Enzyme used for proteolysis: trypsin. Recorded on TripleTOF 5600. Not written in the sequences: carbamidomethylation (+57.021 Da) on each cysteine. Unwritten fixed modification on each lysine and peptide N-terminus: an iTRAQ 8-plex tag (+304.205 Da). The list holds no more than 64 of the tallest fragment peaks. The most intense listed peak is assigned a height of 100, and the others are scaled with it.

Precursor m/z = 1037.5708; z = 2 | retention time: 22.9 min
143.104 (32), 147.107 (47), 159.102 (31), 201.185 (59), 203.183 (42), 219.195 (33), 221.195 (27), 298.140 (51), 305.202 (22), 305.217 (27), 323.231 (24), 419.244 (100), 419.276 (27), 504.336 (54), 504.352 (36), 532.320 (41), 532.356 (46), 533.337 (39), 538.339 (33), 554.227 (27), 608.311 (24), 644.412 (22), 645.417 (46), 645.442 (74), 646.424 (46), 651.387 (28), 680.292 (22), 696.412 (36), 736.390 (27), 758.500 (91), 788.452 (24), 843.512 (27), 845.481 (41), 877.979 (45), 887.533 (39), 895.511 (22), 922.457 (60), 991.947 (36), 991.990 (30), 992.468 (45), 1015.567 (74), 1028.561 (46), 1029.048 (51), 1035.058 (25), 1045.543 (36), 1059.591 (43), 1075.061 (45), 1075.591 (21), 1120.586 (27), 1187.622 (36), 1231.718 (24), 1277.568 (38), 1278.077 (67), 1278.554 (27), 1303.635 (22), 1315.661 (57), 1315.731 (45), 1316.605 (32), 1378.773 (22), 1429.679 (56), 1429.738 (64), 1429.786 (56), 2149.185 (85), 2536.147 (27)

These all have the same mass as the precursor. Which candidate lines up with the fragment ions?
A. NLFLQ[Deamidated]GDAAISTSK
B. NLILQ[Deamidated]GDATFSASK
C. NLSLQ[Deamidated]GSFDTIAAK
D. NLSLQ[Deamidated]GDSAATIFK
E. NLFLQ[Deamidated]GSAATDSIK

B fits best.

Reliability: secure, 99%
Fragment matches:
ion	m/z
b1	419.244
a2	504.352
b2	532.356
y2	538.339
b3	645.417
y4	696.412
b4	758.500
y5	843.512
b5	887.533
y7	1015.567
parent-H2O^2	1028.561
parent-NH3^2	1029.048
b7	1059.591
y9	1187.622
b9	1231.718
y10	1316.605
b10	1378.773
y11	1429.738